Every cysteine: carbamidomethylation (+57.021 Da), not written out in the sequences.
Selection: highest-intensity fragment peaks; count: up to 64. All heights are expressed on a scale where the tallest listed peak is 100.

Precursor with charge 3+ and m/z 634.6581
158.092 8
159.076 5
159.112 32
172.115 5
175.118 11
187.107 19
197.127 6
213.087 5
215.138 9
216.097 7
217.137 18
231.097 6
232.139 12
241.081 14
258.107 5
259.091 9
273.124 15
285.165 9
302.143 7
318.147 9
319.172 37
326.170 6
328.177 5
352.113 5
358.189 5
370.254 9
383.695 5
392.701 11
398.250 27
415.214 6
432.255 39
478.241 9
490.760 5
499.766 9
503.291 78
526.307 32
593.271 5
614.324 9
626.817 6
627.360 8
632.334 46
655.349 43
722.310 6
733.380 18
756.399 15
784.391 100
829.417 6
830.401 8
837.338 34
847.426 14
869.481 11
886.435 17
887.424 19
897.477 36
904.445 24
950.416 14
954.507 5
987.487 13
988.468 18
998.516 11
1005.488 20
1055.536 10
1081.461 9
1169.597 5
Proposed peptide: RQIQEEITGNTEALSGR (prob. 99%)
Mods: none
Chemical formula: C77H132N26O30
Calculated mass: 1900.9603 Da
Precursor mass error: -4.1 ppm
Matched intensity: 81%
Bonds covered: 15 of 16
Organism: Homo sapiens
Order not fixed by the main ion series: R1-Q2
Peak identities: 784.39 (b6), 503.29 (y5), 632.33 (y6), 655.35 (b5), 432.26 (y4), 319.17 (y3), 897.48 (b7), 526.31 (b4), 398.25 (b3), 904.45 (y9), 1005.49 (y10), 887.42 (y9-17), 988.47 (y10-17), 733.38 (y7), 886.44 (y9-18), 756.40 (a6), 241.08 (int(EE-18)), 847.43 (y8), 987.49 (y10-18), 232.14 (y2), 998.52 (b8), 175.12 (y1), 392.70 (b6(2+)), 869.48 (a7), 1055.54 (b9), 215.14 (int(IT)), 370.25 (a3), 259.09 (int(EE)), 499.77 (b8(2+)), 285.17 (b2), 614.32 (y6-18), 830.40 (y8-17), 158.09 (y1-17), 216.10 (int(NT)), 302.14 (y3-17), 829.42 (y8-18), 197.13 (int(IT-18)), 626.82 (b11-18(2+)), 415.21 (y8-18(2+)), 231.10 (int(TE)), 159.08 (int(TG)), 358.19 (y7-18(2+)), 490.76 (b8-18(2+)), 258.11 (int(QE)), 383.70 (b6-18(2+)), 1169.60 (b10), 213.09 (int(TE-18)), 328.18 (b5(2+))
Another precursor seems to contribute: SVMIDEDMTAR (2+, m/z 634.28): 187.11 (b2), 318.15 (b3), 478.24 (y4), 593.27 (y5), 722.31 (y6), 837.34 (y7), 950.42 (y8), 1081.46 (y9)

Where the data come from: The material is from Homo sapiens. Fragmentation mode: HCD.